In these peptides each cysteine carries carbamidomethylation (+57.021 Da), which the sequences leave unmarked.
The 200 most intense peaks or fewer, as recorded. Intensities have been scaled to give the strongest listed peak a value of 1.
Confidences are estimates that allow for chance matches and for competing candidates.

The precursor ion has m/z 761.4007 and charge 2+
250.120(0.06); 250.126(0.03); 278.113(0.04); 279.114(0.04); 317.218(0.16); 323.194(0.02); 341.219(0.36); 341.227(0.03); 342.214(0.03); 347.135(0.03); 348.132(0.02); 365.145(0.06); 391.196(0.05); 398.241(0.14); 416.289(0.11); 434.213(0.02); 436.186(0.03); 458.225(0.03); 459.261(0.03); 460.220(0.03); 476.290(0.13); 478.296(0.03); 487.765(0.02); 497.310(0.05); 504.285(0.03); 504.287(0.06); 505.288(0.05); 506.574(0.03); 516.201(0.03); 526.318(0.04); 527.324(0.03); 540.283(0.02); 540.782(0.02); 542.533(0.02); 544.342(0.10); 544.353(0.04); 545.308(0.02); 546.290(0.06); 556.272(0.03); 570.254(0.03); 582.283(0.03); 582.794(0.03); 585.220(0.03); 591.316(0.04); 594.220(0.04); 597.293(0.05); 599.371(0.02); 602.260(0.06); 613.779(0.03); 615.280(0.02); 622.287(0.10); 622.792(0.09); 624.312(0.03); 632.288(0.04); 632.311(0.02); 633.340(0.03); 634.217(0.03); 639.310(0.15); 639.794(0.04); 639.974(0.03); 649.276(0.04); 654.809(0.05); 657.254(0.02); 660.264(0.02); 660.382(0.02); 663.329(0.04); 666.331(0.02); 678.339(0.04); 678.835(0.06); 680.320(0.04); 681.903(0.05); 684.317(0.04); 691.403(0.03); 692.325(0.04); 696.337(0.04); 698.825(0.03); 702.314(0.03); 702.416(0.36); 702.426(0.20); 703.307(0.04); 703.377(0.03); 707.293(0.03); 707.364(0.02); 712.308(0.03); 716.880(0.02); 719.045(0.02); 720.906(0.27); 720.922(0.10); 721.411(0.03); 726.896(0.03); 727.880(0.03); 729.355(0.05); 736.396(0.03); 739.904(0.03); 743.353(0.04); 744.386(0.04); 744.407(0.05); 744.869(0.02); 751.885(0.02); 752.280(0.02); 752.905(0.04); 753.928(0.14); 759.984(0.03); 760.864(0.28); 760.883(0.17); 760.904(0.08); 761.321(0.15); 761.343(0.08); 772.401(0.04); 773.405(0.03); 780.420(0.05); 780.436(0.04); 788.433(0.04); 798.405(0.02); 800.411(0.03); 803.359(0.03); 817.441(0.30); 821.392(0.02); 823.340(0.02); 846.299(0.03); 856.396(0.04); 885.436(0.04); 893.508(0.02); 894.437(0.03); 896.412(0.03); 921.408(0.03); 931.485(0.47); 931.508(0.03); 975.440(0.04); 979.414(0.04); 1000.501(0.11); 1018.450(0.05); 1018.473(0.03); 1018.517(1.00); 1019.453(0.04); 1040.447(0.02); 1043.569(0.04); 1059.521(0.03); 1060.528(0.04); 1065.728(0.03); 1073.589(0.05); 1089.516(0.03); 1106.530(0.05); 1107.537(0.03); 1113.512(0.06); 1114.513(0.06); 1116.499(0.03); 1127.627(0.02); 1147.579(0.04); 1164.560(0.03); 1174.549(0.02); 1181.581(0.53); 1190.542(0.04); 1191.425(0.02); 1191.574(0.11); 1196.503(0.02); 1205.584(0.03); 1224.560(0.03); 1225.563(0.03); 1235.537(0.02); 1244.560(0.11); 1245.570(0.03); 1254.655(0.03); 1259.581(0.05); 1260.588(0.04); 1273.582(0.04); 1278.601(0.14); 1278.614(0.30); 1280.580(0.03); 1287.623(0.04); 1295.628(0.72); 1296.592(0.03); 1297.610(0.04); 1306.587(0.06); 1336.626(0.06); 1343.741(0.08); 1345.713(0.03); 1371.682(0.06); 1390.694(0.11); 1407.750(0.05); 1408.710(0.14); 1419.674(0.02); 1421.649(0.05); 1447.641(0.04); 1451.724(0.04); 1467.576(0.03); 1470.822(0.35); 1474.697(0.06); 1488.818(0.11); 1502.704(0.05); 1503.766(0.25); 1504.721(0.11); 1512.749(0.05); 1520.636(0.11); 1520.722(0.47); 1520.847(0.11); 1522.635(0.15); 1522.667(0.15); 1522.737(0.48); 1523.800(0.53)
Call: IINYSNDGTQVGLK (0.99)
Modified residues: none; Formula: C66H108N18O23; Precursor error: +2.2 ppm; Bond coverage: 10 of 13; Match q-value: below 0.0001; Order not fixed by the main ion series: G8-T9, G12-K14
Ion assignments: 317.218 (y(3)) | 416.289 (y(4)) | 544.342 (y(5)) | 702.416 (y(7)) | 817.441 (y(8)) | 931.485 (y(9)) | 1018.517 (y(10)) | 1181.581 (y(11)) | 1295.628 (y(12)) | 1408.710 (y(13)) | 341.219 (b(3)) | 504.287 (b(4)) | 591.316 (b(5)) | 1106.530 (b(10)) | 1205.584 (b(11)) | 800.411 (y(8)-NH3) | 1000.501 (y(10)-H2O) | 1164.560 (y(11)-NH3) | 582.283 (y(11)-H2O++) | 1278.601 (y(12)-NH3) | 639.310 (y(12)-H2O++) | 639.794 (y(12)-NH3++) | 1390.694 (y(13)-H2O) | 696.337 (y(13)-NH3++) | 803.359 (b(7)-NH3) | 476.290 (a(4)) | 250.120 (NY-CO internal) | 278.113 (NY internal) | 347.135 (NYS-H2O internal) | 365.145 (NYS internal) | 391.196 (INY internal) | 398.241 (QVGL internal) | 1107.537 (b(10) isotope)

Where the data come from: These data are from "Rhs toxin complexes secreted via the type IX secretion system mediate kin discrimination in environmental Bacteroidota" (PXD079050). Sample source (organism): Chryseobacterium nematophagum. Sample conditions: material: culture supernatant (secreted proteins); time: overnight culture; extract: TCA precipitation. The digestion used trypsin. Mass spectrometer: timsTOF HT.